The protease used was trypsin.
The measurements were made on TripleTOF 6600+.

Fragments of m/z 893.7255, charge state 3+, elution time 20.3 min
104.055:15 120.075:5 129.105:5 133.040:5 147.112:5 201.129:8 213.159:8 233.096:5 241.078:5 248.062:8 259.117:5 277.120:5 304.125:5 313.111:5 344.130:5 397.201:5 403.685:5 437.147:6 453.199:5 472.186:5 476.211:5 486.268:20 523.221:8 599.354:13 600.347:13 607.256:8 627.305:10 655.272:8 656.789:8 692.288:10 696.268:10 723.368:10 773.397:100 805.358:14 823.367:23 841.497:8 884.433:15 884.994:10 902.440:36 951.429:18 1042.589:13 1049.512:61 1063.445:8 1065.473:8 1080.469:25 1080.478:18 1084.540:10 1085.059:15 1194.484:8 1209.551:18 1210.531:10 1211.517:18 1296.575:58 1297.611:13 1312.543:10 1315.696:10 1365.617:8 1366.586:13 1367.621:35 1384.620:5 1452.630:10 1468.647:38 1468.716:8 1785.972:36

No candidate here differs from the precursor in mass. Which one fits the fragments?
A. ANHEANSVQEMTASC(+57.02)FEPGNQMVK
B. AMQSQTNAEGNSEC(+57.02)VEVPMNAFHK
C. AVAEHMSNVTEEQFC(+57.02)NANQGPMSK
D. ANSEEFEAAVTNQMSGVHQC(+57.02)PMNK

ANHEANSVQEMTASC(+57.02)FEPGNQMVK (A).

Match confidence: 99%
Annotated peaks: y1 (147.11), y7 (773.40), y8 (902.44), y9 (1049.51), y10 (1209.55), y11 (1296.58), y12 (1367.62), y13 (1468.65), b5 (523.22), b8 (823.37), b9 (951.43), b9^2+ (476.21), b10 (1080.47), b11 (1211.52), b12 (1312.54), b12^2+ (656.79), b13^2+ (692.29), y8-H2O (884.43), b8-H2O (805.36), b10-NH3 (1063.45), b11-NH3 (1194.48), b13-NH3 (1366.59), b14-H2O (1452.63), internal-MT (233.10), internal-FE (277.12), internal-C(+57.02)FE (437.15), immonium M (104.06)